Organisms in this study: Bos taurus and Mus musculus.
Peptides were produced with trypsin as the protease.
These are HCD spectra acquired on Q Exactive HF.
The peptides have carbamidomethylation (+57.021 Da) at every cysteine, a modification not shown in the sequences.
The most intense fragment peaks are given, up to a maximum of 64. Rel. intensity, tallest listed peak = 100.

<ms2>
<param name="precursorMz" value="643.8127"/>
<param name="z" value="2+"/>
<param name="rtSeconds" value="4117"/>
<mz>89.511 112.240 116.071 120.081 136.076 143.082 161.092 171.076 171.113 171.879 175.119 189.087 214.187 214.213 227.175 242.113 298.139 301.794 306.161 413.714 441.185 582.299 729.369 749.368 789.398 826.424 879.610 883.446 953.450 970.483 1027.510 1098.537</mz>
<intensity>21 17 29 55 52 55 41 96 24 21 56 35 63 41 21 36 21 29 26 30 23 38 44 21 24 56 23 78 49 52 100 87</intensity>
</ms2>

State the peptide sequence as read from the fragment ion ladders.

The precursor, m/z 643.8127 with charge state 2+, has neutral mass 1285.611 Da.

y series from the C-terminal end, starting value H2O + H+ (19.018):
y1 175.119: +156.101 = R
y2 306.161: +131.042 = M
y4 582.299: +276.138 = a gap that could be L/I + Y
y5 729.369: +147.070 = F
y6 826.424: +97.055 = P
y7 883.446: +57.022 = G
y8 970.483: +87.037 = S
y9 1027.510: +57.027 = G
y10 1098.537: +71.027 = A
MH+ - last y ion: 188.08 = a gap that could be G + M, or S + T

Partial sequence: <gap 188.08>AGSGPF<gap 276.138>MR.

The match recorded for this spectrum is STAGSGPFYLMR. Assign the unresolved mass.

The gap of 188.08 is ST, calculated 188.080.
The gap of 276.138 is YL, calculated 276.147.
Whole peptide: calculated 1285.613 Da, measured 1285.611.

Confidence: very strong, 99%
Explained peaks: [(120.081, "F immonium"), (136.076, "Y immonium"), (161.092, "a2"), (171.076, "b2-H2O"), (175.119, "y1"), (189.087, "b2"), (242.113, "b3-H2O"), (306.161, "y2"), (413.714, "y6²⁺"), (582.299, "y4"), (729.369, "y5"), (826.424, "y6"), (883.446, "y7"), (953.450, "y8-NH3"), (970.483, "y8"), (1027.510, "y9"), (1098.537, "y10")]